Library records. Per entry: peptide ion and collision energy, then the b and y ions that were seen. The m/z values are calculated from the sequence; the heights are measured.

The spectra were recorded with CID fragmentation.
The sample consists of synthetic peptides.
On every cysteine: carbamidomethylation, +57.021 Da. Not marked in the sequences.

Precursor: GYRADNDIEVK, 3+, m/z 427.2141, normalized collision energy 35
147.113 , 10 (y1)
189.100 , 2 (b3^2)
221.092 , 6 (b2)
224.619 , 2 (b4^2)
244.658 , 18 (y4^2)
246.181 , 44 (y2)
282.132 , 12 (b5^2)
302.171 , 7 (y5^2)
339.154 , 17 (b6^2)
359.193 , 18 (y6^2)
375.224 , 100 (y3)
377.193 , 13 (b3)
396.667 , 76 (b7^2)
416.706 , 2 (y7^2)
448.230 , 5 (b4)
452.225 , 3 (y8^2)
453.209 , 33 (b8^2)
488.308 , 96 (y4)
517.731 , 31 (b9^2)
530.275 , 40 (y9^2)
563.257 , 23 (b5)
567.265 , 13 (b10^2)
603.335 , 46 (y5)
611.807 , 6 (y10^2)
677.300 , 8 (b6)
717.378 , 10 (y6)
792.327 , 29 (b7)
905.411 , 2 (b8)
1034.454 , 2 (b9)

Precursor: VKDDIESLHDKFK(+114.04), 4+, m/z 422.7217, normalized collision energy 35
172.102 , 3 (b3^2)
204.616 , 3 (y2^2)
217.787 , 1 (y4^3)
228.171 , 6 (b2)
229.616 , 9 (b4^2)
261.156 , 4 (y1)
268.663 , 2 (y3^2)
286.158 , 11 (b5^2)
326.177 , 3 (y4^2)
330.179 , 12 (y7^3)
343.198 , 3 (b3)
346.514 , 3 (b9^3)
350.679 , 18 (b6^2)
373.193 , 4 (y8^3)
384.856 , 8 (b10^3)
394.706 , 46 (y5^2)
410.887 , 1 (y9^3)
427.554 , 1 (b11^3)
449.230 , 2 (y10^3)
451.248 , 6 (y6^2)
458.225 , 40 (b4)
476.577 , 3 (b12^3)
487.572 , 13 (y11^3)
494.764 , 100 (y7^2)
519.267 , 45 (b9^2)
530.270 , 58 (y12^3)
536.319 , 6 (y3)
559.285 , 72 (y8^2)
571.309 , 13 (b5)
576.780 , 14 (b10^2)
615.828 , 14 (y9^2)
640.828 , 6 (b11^2)
651.346 , 4 (y4)
673.341 , 10 (y10^2)
700.351 , 3 (b6)
714.362 , 2 (b12^2)
730.854 , 2 (y11^2)
787.383 , 1 (b7)
788.405 , 2 (y5)

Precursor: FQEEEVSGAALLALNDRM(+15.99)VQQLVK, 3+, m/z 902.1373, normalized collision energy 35
276.134 , 4 (b2)
405.177 , 4 (b3)
487.324 , 1 (y4)
509.297 , 1 (y8^2)
534.219 , 3 (b4)
615.382 , 2 (y5)
663.262 , 4 (b5)
680.374 , 2 (y11^2)
714.451 , 2 (y6)
715.893 , 5 (y12^2)
762.330 , 6 (b6)
772.435 , 5 (y13^2)
828.977 , 7 (y14^2)
849.362 , 6 (b7)
861.486 , 3 (y7)
864.495 , 12 (y15^2)
928.525 , 25 (y17^2)
972.041 , 63 (y18^2)
977.421 , 2 (b9)
995.981 , 1 (b18^2)
1017.587 , 2 (y8)
1021.575 , 33 (y19^2)
1048.458 , 2 (b10)
1086.096 , 27 (y20^2)
1109.544 , 2 (b20^2)
1132.614 , 2 (y9)
1150.618 , 34 (y21^2)
1161.542 , 1 (b11)
1215.139 , 100 (y22^2)
1246.657 , 1 (y10)
1274.626 , 2 (b12)
1279.650 , 2 (b23^2)

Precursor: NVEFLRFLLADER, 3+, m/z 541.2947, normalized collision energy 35
214.119 , 6 (b2)
304.162 , 5 (y2)
343.161 , 2 (b3)
380.211 , 2 (b6^2)
419.188 , 4 (y3)
432.235 , 1 (y7^2)
453.745 , 4 (b7^2)
490.226 , 15 (y4)
510.285 , 10 (y8^2)
566.827 , 18 (y9^2)
602.348 , 3 (b10^2)
603.310 , 20 (y5)
640.362 , 16 (y10^2)
659.861 , 1 (b11^2)
704.883 , 100 (y11^2)
716.394 , 2 (y6)
724.383 , 2 (b12^2)
754.417 , 1 (y12^2)
759.415 , 9 (b6)
863.462 , 1 (y7)
906.483 , 2 (b7)
1019.567 , 2 (b8)

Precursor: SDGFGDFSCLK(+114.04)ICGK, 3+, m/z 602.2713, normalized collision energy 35
203.066 , 4 (b2)
260.088 , 3 (b3)
360.197 , 2 (y5^2)
364.165 , 3 (y3)
407.156 , 3 (b4)
416.739 , 2 (y6^2)
477.249 , 6 (y4)
496.754 , 4 (y7^2)
540.270 , 8 (y8^2)
579.205 , 2 (b6)
613.805 , 7 (y9^2)
664.782 , 1 (b11^2)
671.318 , 8 (y10^2)
699.829 , 100 (y11^2)
719.387 , 3 (y5)
773.363 , 8 (y12^2)
801.874 , 46 (y13^2)
832.471 , 1 (y6)
859.387 , 4 (y14^2)

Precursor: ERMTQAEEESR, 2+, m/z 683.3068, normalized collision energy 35
262.151 , 38 (y2)
286.151 , 4 (b2)
391.194 , 11 (y3)
417.191 , 2 (b3)
518.239 , 2 (b4)
520.236 , 21 (y4)
618.786 , 100 (y10^2)
646.298 , 5 (b5)
649.279 , 8 (y5)
717.335 , 6 (b6)
720.316 , 15 (y6)
846.377 , 24 (b7)
848.374 , 7 (y7)
949.422 , 10 (y8)
975.420 , 23 (b8)
1080.463 , 17 (y9)
1104.463 , 53 (b9)
1191.495 , 6 (b10)

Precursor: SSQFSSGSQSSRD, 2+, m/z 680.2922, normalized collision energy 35
290.146 , 11 (y2)
303.130 , 11 (b3)
377.178 , 18 (y3)
450.198 , 39 (b4)
464.210 , 39 (y4)
537.230 , 29 (b5)
592.269 , 36 (y5)
593.260 , 43 (y11^2)
613.773 , 54 (b12^2)
624.262 , 14 (b6)
636.776 , 14 (y12^2)
736.322 , 39 (y7)
768.316 , 7 (b8)
823.354 , 86 (y8)
896.374 , 21 (b9)
910.386 , 100 (y9)
983.406 , 14 (b10)
1057.454 , 50 (y10)
1070.438 , 7 (b11)

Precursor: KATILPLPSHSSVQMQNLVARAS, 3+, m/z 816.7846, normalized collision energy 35
301.187 , 3 (b3)
312.708 , 3 (b6^2)
333.188 , 4 (y3)
369.250 , 1 (b7^2)
404.225 , 12 (y4)
414.271 , 4 (b4)
417.776 , 1 (b8^2)
429.743 , 3 (y8^2)
461.292 , 2 (b9^2)
503.294 , 15 (y5)
527.355 , 14 (b5)
529.821 , 5 (b10^2)
559.293 , 5 (y10^2)
573.338 , 13 (b11^2)
608.827 , 5 (y11^2)
616.378 , 10 (y6)
624.408 , 6 (b6)
652.343 , 8 (y12^2)
666.388 , 7 (b13^2)
695.859 , 7 (y13^2)
730.421 , 38 (y7)
737.492 , 18 (b7)
764.388 , 61 (y14^2)
795.937 , 20 (b15^2)
807.904 , 37 (y15^2)
834.545 , 2 (b8)
856.431 , 32 (y16^2)
858.479 , 13 (y8)
859.967 , 11 (b16^2)
912.973 , 6 (y17^2)
916.988 , 10 (b17^2)
921.577 , 5 (b9)
961.499 , 100 (y18^2)
973.530 , 22 (b18^2)
989.520 , 17 (y9)
1018.041 , 34 (y19^2)
1023.064 , 22 (b19^2)
1058.636 , 16 (b10)
1074.583 , 12 (y20^2)
1117.578 , 25 (y10)
1125.107 , 14 (y21^2)
1136.633 , 3 (b21^2)
1145.668 , 4 (b11)
1160.626 , 40 (y22^2)
1172.152 , 2 (b22^2)
1216.647 , 4 (y11)
1232.700 , 1 (b12)
1303.679 , 6 (y12)
1331.768 , 2 (b13)
1390.711 , 7 (y13)

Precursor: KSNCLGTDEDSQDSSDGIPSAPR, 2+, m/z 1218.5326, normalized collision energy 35
430.241 , 2 (y4)
527.294 , 76 (y5)
603.292 , 5 (b5)
640.378 , 1 (y6)
660.313 , 3 (b6)
697.399 , 100 (y7)
761.361 , 3 (b7)
812.426 , 6 (y8)
876.388 , 32 (b8)
888.880 , 1 (y17^2)
899.458 , 7 (y9)
986.490 , 70 (y10)
1005.431 , 9 (b9)
1082.950 , 2 (b21^2)
1101.517 , 11 (y11)
1110.969 , 4 (y21^2)
1120.458 , 48 (b10)
1131.477 , 1 (b22^2)
1154.485 , 6 (y22^2)
1207.490 , 1 (b11)
1229.576 , 2 (y12)
1316.608 , 59 (y13)
1335.548 , 4 (b12)
1431.635 , 13 (y14)
1450.575 , 36 (b13)
1537.607 , 3 (b14)
1560.677 , 29 (y15)
1624.639 , 2 (b15)
1675.704 , 8 (y16)
1739.666 , 49 (b16)
1776.752 , 4 (y17)
1796.688 , 2 (b17)
1833.773 , 15 (y18)
1909.772 , 34 (b18)
1946.857 , 4 (y19)

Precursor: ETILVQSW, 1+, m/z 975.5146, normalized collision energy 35
292.129 , 3 (y2)
344.182 , 6 (b3)
420.188 , 41 (y3)
457.266 , 19 (b4)
519.256 , 27 (y4)
556.334 , 67 (b5)
632.340 , 27 (y5)
684.393 , 65 (b6)
745.424 , 18 (y6)
771.425 , 100 (b7)
846.472 , 4 (y7)

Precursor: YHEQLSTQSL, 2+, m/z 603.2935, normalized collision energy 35
219.134 , 34 (y2)
301.130 , 6 (b2)
347.193 , 14 (y3)
430.172 , 14 (b3)
448.240 , 26 (y4)
494.230 , 15 (b8^2)
535.272 , 51 (y5)
537.746 , 100 (b9^2)
558.231 , 15 (b4)
648.356 , 12 (y6)
671.315 , 82 (b5)
758.347 , 46 (b6)
776.415 , 5 (y7)
859.394 , 18 (b7)
905.457 , 3 (y8)
987.453 , 80 (b8)
1074.485 , 8 (b9)

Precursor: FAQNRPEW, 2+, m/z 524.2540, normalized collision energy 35
205.097 , 56 (y1)
219.113 , 39 (b2)
309.161 , 1 (b5^2)
334.140 , 3 (y2)
347.171 , 17 (b3)
357.688 , 3 (b6^2)
415.201 , 73 (y6^2)
422.209 , 38 (b7^2)
431.193 , 100 (y3)
450.720 , 25 (y7^2)
461.214 , 9 (b4)
587.294 , 31 (y4)
617.315 , 91 (b5)
701.337 , 96 (y5)
714.368 , 9 (b6)
829.395 , 98 (y6)
843.411 , 81 (b7)
900.432 , 18 (y7)